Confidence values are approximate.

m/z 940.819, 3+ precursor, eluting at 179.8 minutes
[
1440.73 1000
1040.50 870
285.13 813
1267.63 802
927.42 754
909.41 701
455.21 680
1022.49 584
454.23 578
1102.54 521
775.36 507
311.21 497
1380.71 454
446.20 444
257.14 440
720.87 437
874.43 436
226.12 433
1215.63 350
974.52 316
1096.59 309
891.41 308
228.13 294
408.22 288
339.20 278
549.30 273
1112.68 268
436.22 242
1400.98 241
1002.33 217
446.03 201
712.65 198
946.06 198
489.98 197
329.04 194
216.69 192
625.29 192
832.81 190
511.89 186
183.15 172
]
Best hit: HFPELDSTILNLPGAIDLVNENAAEK (90%)
Modifications: none; Chemical formula: C125H198N32O42; Monoisotopic mass: 2819.4341 Da; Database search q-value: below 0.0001
Explained peaks: 226.12: internal PGA; 228.13: internal LN; 257.14: a2; 285.13: b2; 339.20: internal LPGA; 454.23: internal PGAID; 455.21: b8-H2O²⁺; 720.87: y14²⁺; 775.36: y7; 874.43: y8; 909.41: b8-H2O; 927.42: b8; 1022.49: b9-H2O; 1040.50: b9; 1102.54: y10; 1215.63: y11; 1267.63: b11; 1380.71: b12; 1440.73: y14

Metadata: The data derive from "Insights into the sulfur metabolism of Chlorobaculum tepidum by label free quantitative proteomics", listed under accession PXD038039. Origin (species): Chlorobaculum tepidum TLS. Sample details: material: whole cell lysate; time: 40 hours post incubation. The enzyme used for digestion was trypsin. Dissociation method: HCD.